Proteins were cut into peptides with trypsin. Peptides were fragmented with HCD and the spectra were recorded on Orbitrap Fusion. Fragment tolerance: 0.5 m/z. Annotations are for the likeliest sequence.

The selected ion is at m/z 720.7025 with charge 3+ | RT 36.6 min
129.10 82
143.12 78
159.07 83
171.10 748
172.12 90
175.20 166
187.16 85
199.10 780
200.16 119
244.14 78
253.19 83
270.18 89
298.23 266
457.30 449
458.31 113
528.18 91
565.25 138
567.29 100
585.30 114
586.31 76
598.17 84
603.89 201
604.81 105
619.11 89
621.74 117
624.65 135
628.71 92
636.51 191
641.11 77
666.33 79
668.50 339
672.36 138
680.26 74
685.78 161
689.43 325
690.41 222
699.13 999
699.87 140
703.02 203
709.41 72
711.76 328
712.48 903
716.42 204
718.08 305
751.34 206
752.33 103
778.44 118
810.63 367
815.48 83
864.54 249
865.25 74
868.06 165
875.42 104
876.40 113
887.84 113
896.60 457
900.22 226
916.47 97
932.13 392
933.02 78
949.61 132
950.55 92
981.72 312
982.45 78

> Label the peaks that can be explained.
175.20 → y1
457.30 → y4
585.30 → y5
716.42 → y6
815.48 → y7
916.47 → y8
668.50 → y12++
718.08 → y13++
810.63 → y15++
868.06 → y16++
896.60 → y17++
932.13 → y18++
981.72 → y19++
199.10 → b2
298.23 → b3
171.10 → a2
270.18 → a3
458.31 → y4 isotope

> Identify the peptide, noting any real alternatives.
  VVVAGDGQVSM[Oxidation]GQTVMKPNAR (confidence 99%)

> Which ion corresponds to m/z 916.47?
At m/z 916.47 the ion is y8, which denotes the last 8 residues (TVMKPNAR), charge 1+.

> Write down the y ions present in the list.
y1, y4, y5, y6, y7, y8, y12, y13, y15, y16, y17, y18 and y19.

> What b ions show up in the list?
b2 and b3.